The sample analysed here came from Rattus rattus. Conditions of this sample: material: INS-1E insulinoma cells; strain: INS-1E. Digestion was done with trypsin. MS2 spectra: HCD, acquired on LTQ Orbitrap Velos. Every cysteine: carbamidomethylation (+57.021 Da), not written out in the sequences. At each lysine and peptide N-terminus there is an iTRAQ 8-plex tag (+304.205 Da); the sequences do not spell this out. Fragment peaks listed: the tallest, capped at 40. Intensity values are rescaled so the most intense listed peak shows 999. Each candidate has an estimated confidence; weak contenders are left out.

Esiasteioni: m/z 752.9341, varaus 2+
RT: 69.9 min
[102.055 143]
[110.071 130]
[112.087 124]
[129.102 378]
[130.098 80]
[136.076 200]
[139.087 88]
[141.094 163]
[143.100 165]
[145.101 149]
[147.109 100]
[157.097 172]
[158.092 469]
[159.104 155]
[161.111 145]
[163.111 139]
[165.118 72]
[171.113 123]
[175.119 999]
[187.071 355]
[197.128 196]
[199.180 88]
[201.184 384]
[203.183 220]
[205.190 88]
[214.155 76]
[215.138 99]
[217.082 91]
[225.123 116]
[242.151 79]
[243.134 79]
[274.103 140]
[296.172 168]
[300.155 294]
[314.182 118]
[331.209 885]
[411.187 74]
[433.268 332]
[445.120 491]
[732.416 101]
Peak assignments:
ion	m/z
y1	175.119
y3	331.209
b1	433.268
b4	732.416
y1-NH3	158.092
y3-NH3	314.182
internal-TDG	274.103
internal-LGE	300.155
imm. E	102.055
imm. R-NH3	112.087
Putative peptide: QLGELLTDGVR
Match probability: 90%
Modified residues: only the fixed ones
Formula: C58[13C]7H113N18[15N]O21
Calculated mass: 1503.8564 Da
Error: -1.8 ppm
Bonds covered: 4 of 10
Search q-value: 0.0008
From protein: Interferon regulatory factor 2 binding protein 1 (Irf2bp1, D4AAZ8)
Residues whose order the peaks leave open: L2-E4, L5-D8, G9-V10